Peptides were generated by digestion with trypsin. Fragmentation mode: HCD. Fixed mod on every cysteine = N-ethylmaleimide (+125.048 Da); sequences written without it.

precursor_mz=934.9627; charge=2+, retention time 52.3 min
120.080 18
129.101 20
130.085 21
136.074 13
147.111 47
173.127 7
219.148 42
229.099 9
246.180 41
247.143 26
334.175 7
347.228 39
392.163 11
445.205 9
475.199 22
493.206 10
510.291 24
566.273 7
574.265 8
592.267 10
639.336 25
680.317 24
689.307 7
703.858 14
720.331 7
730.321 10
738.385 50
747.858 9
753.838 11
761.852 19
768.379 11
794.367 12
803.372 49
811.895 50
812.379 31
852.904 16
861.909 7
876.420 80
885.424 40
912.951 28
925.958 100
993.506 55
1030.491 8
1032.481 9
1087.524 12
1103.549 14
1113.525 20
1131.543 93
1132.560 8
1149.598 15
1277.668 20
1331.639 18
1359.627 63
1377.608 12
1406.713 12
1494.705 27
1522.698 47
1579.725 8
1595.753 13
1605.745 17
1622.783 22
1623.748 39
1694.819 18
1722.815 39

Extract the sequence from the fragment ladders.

The precursor's neutral mass is 1867.911 Da, given m/z 934.9627 and charge 2+.

y ladder from the C-terminus, baseline water + proton = 19.018:
y1 147.111: +128.093 = K
y2 246.180: +99.069 = V
y3 347.228: +101.048 = T
y4 510.291: +163.063 = Y
y6 738.385: +228.094 = a gap consistent with D + L/I, or E + V, or M + P, or N + N
y ion 993.506: +255.121 = a stretch that the mass alone does not identify
y ion 1149.598: +156.092 = R
y ion 1277.668: +128.070 = Q
y ion 1406.713: +129.045 = E
y ion 1622.783: +216.070 = a gap consistent with D + T, or E + S
Remaining mass between the last y ion and MH+: 246.14 = a gap consistent with F + V

We read the b series from the N-terminus, starting from a proton (1.007):
b2 247.143: +246.136 = a gap consistent with F + V
b3 334.175: +87.032 = S
b5 592.267: +258.092 = possibly E + E
b7 876.420: +284.153 = a gap consistent with Q + R
b9 1030.491: +154.071 = a gap consistent with G + P
b10 1131.543: +101.052 = T
b12 1359.627: +228.084 = a gap consistent with M + P, or N + N
b13 1522.698: +163.071 = Y
b14 1623.748: +101.050 = T
b15 1722.815: +99.067 = V
From the final b ion to the whole peptide (MH+ minus water): 128.09 = K

b 334.175 plus y 1406.713 differs from the neutral mass plus two protons by 129.04 = E

Result: [246.136 Da]SEEQR[154.071 Da]T[228.084 Da]YTVK, incomplete where a mass is shown.

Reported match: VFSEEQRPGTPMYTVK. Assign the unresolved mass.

VF weighs 246.137, for the gap of 246.136.
PG weighs 154.074, for the gap of 154.071.
PM weighs 228.093, for the gap of 228.084.
Total: 1867.914 Da calculated, 1867.911 Da from the precursor.

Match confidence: 0.99
Assigned peaks: 147.11 is y1; 246.18 is y2; 347.23 is y3; 510.29 is y4; 738.39 is y6; 993.51 is y9; 1149.60 is y10; 1277.67 is y11; 639.34 is y11(2+); 1406.71 is y12; 703.86 is y12(2+); 768.38 is y13(2+); 1622.78 is y14; 811.90 is y14(2+); 885.42 is y15(2+); 247.14 is b2; 334.18 is b3; 592.27 is b5; 876.42 is b7; 1030.49 is b9; 1131.54 is b10; 566.27 is b10(2+); 1359.63 is b12; 680.32 is b12(2+); 1522.70 is b13; 761.85 is b13(2+); 1623.75 is b14; 812.38 is b14(2+); 1722.82 is b15; 861.91 is b15(2+); 129.10 is y1-18; 130.09 is y1-17; 445.21 is b4-18; 1113.53 is b10-18; 1605.75 is b14-18; 803.37 is b14-18(2+); 852.90 is b15-18(2+); 219.15 is a2; 1103.55 is a10; 1331.64 is a12; 1494.71 is a13; 1595.75 is a14; 1694.82 is a15; 925.96 is p-18(2+); 229.10 is internal PM; 392.16 is internal PMY; 120.08 is immonium F; 136.07 is immonium Y